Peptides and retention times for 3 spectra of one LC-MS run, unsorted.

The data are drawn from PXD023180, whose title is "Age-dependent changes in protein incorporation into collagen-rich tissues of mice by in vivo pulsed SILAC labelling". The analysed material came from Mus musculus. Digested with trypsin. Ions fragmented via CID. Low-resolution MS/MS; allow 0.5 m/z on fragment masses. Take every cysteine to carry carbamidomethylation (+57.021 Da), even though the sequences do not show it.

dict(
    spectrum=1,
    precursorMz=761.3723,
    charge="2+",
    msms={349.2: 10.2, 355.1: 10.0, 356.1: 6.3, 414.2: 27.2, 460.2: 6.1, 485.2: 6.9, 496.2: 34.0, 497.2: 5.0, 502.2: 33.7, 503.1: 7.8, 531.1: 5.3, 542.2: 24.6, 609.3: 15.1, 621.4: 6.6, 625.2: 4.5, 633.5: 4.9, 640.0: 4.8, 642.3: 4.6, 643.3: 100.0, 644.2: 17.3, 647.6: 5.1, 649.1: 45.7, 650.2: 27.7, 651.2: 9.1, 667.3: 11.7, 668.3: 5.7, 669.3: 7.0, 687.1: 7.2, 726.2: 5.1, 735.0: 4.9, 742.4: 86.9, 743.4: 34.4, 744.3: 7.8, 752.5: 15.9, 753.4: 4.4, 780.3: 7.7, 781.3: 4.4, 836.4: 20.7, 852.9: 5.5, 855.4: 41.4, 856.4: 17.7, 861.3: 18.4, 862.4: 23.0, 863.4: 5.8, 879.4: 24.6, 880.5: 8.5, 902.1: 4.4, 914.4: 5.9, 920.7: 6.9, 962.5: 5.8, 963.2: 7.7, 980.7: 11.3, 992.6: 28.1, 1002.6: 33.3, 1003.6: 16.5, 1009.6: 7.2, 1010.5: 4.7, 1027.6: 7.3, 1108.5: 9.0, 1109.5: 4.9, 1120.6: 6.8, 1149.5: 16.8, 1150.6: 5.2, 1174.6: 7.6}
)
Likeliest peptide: ENEFFIVTQTCK(+6)
Probability correct: 99%
Ions assigned: b3-18 355.1, y3 414.2, b4-18 502.2, y4 542.2, y5-18 625.2, y5 643.3, y5 iso1 644.2, b5 667.3, b5 iso1 668.3, y6 742.4, y6 iso1 743.4, p-18^2+ 752.5, b6 780.3, b6 iso1 781.3, y7 855.4, y7 iso1 856.4, b7-17 862.4, b7-17 iso1 863.4, b7 879.4, b7 iso1 880.5, b8-18 962.5, y8 1002.6, y8 iso1 1003.6, b9 1108.5, b9 iso1 1109.5, y9 1149.5, y9 iso1 1150.6
Recorded at 50.9 min

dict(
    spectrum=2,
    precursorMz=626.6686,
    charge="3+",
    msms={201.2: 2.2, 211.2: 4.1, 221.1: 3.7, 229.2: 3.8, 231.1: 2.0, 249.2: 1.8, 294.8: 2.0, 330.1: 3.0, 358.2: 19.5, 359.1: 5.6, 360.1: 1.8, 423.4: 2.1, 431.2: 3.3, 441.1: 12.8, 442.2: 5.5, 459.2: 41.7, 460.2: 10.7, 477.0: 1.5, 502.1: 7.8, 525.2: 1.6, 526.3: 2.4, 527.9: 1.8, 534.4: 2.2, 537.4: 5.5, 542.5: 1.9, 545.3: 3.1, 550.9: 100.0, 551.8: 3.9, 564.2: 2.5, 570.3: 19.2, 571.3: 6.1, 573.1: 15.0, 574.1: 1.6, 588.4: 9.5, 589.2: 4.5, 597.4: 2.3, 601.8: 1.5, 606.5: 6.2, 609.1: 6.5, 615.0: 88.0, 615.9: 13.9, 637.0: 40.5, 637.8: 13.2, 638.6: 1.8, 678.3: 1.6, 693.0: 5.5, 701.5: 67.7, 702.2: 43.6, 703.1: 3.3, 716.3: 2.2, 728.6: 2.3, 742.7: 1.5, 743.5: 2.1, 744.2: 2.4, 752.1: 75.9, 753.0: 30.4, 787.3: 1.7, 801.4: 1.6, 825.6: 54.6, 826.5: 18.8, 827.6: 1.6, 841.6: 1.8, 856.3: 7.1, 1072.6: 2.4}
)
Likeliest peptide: EVFTEQADLSGITEAK(+6)K(+6)
Probability correct: 99%
Ions assigned: a2 201.2, b2-18 211.2, b2 229.2, y3 or b3-18 358.2, y8^2+ 423.4, b4-18 459.2, b4-18 iso1 460.2, y10^2+ 537.4, y15^3+ 550.9, y5-18 570.3, y11^2+ 573.1, y5 588.4, y5 iso1 589.2, y12^2+ 637.0, y6 701.5, b6-18 716.3, y14^2+ 752.1, y15^2+ 825.6
Recorded at 43.4 min

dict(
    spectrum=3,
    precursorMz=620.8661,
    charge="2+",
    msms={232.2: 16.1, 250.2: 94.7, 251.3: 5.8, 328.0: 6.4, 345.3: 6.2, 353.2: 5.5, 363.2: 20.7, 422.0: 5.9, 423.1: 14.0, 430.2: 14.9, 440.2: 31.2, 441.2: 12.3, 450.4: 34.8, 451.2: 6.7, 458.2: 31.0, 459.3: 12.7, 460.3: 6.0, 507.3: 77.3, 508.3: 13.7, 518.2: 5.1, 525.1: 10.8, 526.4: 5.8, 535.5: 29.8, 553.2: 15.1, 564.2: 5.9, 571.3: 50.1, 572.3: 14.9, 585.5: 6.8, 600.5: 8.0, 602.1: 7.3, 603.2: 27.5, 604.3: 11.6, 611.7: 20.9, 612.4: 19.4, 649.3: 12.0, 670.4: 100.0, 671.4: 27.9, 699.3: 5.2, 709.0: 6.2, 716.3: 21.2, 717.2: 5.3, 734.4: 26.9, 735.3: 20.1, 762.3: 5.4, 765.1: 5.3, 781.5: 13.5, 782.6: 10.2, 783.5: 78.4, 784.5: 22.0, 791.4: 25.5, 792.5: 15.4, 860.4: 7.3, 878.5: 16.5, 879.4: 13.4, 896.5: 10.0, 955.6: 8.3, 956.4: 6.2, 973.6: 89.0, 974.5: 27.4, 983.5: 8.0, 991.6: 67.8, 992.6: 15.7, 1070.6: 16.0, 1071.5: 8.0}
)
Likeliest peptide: GLSSLLYGSIPK(+6)
Probability correct: 99%
Ions assigned: y2-18 232.2, y2 250.2, y3 363.2, a5 430.2, b5-18 440.2, b5-18 iso1 441.2, y4 450.4, y4 iso1 451.2, b5 458.2, b5 iso1 459.3, y5 507.3, y5 iso1 508.3, b6-18 553.2, b6 571.3, b6 iso1 572.3, p-18^2+ 611.7, y6 670.4, y6 iso1 671.4, b7-18 716.3, b7-18 iso1 717.2, b7 734.4, y7 783.5, y7 iso1 784.5, b8 791.4, b8 iso1 792.5, b9-18 860.4, b9 878.5, y8 896.5, b10-18 973.6, b10-18 iso1 974.5, y9 983.5, b10 991.6, b10 iso1 992.6, y10 or b11-18 1070.6
Recorded at 57.2 min